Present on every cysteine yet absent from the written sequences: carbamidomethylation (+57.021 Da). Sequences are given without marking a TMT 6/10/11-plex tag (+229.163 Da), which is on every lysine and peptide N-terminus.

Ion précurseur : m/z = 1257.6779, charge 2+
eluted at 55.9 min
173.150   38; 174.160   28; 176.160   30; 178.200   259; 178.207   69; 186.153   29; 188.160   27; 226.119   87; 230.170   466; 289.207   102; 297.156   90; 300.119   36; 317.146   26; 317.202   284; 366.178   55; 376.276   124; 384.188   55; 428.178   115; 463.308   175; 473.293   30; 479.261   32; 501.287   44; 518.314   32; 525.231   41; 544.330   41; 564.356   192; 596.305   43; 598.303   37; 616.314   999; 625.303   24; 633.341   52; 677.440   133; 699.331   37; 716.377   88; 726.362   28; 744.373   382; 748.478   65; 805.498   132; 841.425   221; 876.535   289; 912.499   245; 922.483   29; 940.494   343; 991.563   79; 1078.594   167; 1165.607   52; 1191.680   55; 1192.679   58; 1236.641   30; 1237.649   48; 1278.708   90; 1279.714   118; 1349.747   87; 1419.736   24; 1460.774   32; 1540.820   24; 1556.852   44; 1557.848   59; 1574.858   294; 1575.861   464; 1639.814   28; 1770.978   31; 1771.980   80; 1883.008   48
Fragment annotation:
mz,ion
376.276,y_1 +K
463.308,y_2 +S
564.356,y_3 +T
677.440,y_4 +L
748.478,y_5 +A
805.498,y_6 +G
876.535,y_7 +A
991.563,y_8 +D
1078.594,y_9 +S
1191.680,y_10 +I
1278.708,y_11 +S
1349.747,y_12 +A
1574.858,y_14 +PQ
1770.978,y_16 +PV
317.202,b_1 +S
501.287,b_3 +PS
616.314,b_4 +D
744.373,b_5 +Q
841.425,b_6 +P
940.494,b_7 +V
1165.607,b_9 +PQ
1236.641,b_10 +A
1460.774,y_13-NH3
1556.852,y_14-H2O
598.303,b_4-H2O
726.362,b_5-H2O
922.483,b_7-H2O
1419.736,b_12-NH3
289.207,a_1
473.293,a_3
716.377,a_5
912.499,a_7
226.119,internal QP
297.156,internal PQA
300.119,internal PSD
384.188,internal PQAS
428.178,internal PSDQ
525.231,internal PSDQP
230.170,cleaved tag
1192.679,y_10+i
1279.714,y_11+i
1557.848,y_14-H2O+i
1575.861,y_14+i
Putative peptide: SPSDQPVPQASISDAGALTSK, 99%
Modified residues: only the fixed ones
Molecular formula: C102[13C]8H182N26[15N]2O38
Calculated mass: 2513.3379 Da
Explained intensity: 86%
Cleavages seen: 18 of 20
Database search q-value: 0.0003
Protein match: Molybdenum cofactor sulfurase (Mocos, Q14CH1)
Residues: 492-512
Measured neutral mass: 2513.341 Da

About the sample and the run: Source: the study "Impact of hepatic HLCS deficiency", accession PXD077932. Organism: Mus musculus. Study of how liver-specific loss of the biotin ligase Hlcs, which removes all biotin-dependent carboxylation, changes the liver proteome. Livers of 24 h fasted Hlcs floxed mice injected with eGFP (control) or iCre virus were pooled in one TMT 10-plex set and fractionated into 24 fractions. Experimental condition: run type: fraction series; material: liver; genotype: Hlcs floxed; time: 24 h fasted; tmt mix: eGFP-injected control and iCre-injected Hlcs liver knockout; fraction: 14. The protease here was trypsin. The instrument was Orbitrap Fusion Lumos, and the fragmentation method was HCD.